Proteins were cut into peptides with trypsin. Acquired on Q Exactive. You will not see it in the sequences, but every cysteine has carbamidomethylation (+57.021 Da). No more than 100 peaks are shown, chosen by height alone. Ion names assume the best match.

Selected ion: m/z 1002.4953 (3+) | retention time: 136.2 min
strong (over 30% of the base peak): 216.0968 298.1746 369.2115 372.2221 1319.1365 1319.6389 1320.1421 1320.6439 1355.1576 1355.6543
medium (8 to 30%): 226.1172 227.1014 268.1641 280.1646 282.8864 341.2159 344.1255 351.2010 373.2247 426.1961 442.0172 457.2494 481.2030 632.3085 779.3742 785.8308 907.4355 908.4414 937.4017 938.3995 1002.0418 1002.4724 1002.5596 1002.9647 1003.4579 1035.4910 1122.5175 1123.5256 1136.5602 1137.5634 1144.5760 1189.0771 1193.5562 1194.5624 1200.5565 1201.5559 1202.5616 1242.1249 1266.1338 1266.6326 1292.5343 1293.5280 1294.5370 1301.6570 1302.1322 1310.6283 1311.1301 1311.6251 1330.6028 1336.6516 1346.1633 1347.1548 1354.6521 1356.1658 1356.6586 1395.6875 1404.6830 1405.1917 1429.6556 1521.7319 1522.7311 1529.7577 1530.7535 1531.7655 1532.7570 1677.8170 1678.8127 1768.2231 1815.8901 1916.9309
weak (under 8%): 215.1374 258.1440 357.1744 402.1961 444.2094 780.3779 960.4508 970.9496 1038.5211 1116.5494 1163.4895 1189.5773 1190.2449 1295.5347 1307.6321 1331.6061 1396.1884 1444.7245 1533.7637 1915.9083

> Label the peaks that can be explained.
int GSA (216.0968); int GVT (258.1440); int PVA (268.1641); b3-H2O+ (280.1646); b3+ (298.1746); a4+ (341.2159); b4-H2O+ (351.2010); b4+ (369.2115); y8+ (632.3085); y9+ (779.3742); y9+ iso1 (780.3779); y10+ (907.4355); y10+ iso1 (908.4414); y11+ (1035.4910); y12+ (1122.5175); y12+ iso1 (1123.5256); y23-H2O++ (1136.5602); y24++ (1189.0771); y24++ iso1 (1189.5773); y13+ (1193.5562); y13+ iso1 (1194.5624); y26++ (1319.1365); y26++ iso1 (1319.6389); y26++ iso2 (1320.1421); y26++ iso3 (1320.6439); y27++ (1354.6521); y27++ iso1 (1355.1576); y27++ iso2 (1355.6543); y27++ iso3 (1356.1658); y28-NH3++ (1395.6875); y28-NH3++ iso1 (1396.1884); y16+ (1521.7319); y16+ iso1 (1522.7311); y18+ (1677.8170); y18+ iso1 (1678.8127); y20+ (1915.9083)

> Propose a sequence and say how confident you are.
{"TPVAPYSQFVTHGVTNLASQQFGSAGAGGR": "99%"}

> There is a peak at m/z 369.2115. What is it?
You are looking at b4+ at m/z 369.2115, which corresponds to the first 4 residues (TPVA), charge 1+.

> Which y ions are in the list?
y8, y9, y10, y11, y12, y13, y16, y18, y20, y24, y26 and y27.

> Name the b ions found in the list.
b3 and b4.

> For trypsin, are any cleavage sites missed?
No missed cleavages.